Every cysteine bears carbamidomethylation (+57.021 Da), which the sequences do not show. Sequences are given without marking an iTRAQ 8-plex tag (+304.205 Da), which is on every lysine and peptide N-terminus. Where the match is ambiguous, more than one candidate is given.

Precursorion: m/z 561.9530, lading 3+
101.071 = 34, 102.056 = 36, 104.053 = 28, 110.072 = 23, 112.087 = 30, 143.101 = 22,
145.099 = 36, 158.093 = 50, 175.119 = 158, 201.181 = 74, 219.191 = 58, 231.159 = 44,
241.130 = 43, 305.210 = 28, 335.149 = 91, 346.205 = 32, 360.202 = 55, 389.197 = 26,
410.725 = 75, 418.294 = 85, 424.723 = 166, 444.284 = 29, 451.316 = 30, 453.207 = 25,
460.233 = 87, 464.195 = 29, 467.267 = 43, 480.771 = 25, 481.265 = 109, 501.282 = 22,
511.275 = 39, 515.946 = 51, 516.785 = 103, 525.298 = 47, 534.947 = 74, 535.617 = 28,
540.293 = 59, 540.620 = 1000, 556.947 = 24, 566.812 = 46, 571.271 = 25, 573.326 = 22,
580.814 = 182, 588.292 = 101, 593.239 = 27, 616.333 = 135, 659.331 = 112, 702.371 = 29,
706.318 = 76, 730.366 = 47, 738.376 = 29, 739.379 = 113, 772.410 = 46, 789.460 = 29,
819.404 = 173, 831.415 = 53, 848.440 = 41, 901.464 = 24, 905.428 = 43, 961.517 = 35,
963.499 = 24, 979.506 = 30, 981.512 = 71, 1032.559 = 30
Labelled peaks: 101.071 Q immonium | 102.056 E immonium | 104.053 M immonium | 112.087 R-17 immonium | 158.093 y1-17 | 175.119 y1 | 231.159 b1(2+) | 305.210 intact tag | 360.202 b3(2+) | 389.197 y3-64 | 424.723 b4(2+) | 460.233 y4-64 | 481.265 b5(2+) | 516.785 b6(2+) | 540.620 prec-64(3+) | 573.326 b2-17 | 580.814 b7(2+) | 588.292 y5-64 | 616.333 b8(2+) | 659.331 y6-64 | 702.371 b3-17 | 772.410 y7-64 | 831.415 b4-17 | 848.440 b4 | 961.517 b5 | 1032.559 b6
ID: REEELAQAM[+15.9949]MR (prob. 0.55); or REEELAQAMM[+15.9949]R (prob. 0.45)
Protein match: Putative myosin heavy chain, non-muscle-like (C7M84_023302, A0A3R7MQU7); Protein's organism: Penaeus vannamei; Neutral mass: 1682.837 Da

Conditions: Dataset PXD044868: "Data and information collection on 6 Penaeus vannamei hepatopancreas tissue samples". The sample was taken from Penaeus vannamei. The sample: material: hepatopancreas; treatment: white spot syndrome virus infection; time: 12 h post infection. Cleavage enzyme: trypsin. The spectra were recorded on Q Exactive HF.